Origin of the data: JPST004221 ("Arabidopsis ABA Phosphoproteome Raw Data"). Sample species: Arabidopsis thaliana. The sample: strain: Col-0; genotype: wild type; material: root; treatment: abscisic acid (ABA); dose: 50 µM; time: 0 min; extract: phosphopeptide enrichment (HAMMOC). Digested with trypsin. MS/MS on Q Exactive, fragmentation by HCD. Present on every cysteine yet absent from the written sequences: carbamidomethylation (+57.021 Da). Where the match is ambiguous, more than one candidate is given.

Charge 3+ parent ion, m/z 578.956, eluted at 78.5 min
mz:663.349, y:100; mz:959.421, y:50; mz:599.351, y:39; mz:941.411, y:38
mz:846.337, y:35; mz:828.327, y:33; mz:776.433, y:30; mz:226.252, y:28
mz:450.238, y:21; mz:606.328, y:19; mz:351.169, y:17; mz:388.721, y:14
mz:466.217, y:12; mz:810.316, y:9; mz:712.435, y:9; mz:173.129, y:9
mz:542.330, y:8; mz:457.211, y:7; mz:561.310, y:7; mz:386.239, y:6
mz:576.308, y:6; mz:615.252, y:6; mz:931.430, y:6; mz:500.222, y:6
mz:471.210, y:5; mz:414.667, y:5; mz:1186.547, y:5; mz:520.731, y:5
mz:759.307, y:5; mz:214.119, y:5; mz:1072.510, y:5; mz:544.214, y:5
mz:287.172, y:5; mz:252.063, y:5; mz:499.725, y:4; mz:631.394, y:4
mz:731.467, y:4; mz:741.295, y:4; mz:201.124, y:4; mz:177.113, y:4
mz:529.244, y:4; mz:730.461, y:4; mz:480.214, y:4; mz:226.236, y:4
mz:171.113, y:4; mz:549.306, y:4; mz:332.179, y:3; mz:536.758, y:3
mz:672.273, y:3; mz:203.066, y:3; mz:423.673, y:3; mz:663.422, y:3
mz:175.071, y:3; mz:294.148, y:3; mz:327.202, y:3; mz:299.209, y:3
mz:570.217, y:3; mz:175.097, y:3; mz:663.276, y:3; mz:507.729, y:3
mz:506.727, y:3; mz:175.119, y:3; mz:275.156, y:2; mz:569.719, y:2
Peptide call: DSFGHAGSSILGGVVGM[Oxidation]K
Confidence: 99%
Chemical formula: C74H119N21O25S | Bonds covered: 13 of 17 | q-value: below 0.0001 | Measured neutral mass: 1733.846 Da
Marked peaks:
m/z 171.113: int LG
m/z 173.129: int SI-CO
m/z 175.071: a2
m/z 201.124: int SI
m/z 203.066: b2
m/z 214.119: int GGV
m/z 275.156: y5++
m/z 287.172: y3-CH4SO
m/z 294.148: y2
m/z 327.202: int LGGV
m/z 332.179: y7++
m/z 351.169: y3
m/z 386.239: y4-CH4SO
m/z 388.721: y8++
m/z 414.667: b9-H2O++
m/z 423.673: b9++
m/z 450.238: y4
m/z 471.210: b10-H2O++
m/z 480.214: b10++
m/z 536.758: b11++
m/z 542.330: y6-CH4SO
m/z 544.214: b5
m/z 549.306: y5
m/z 599.351: y7-CH4SO
m/z 606.328: y6
m/z 615.252: b6
m/z 663.349: y7
m/z 672.273: b7
m/z 712.435: y8-CH4SO
m/z 741.295: b8-H2O
m/z 759.307: b8
m/z 776.433: y8
m/z 828.327: b9-H2O
m/z 846.337: b9
m/z 931.430: a10
m/z 941.411: b10-H2O
m/z 959.421: b10
m/z 1072.510: b11
m/z 1186.547: b13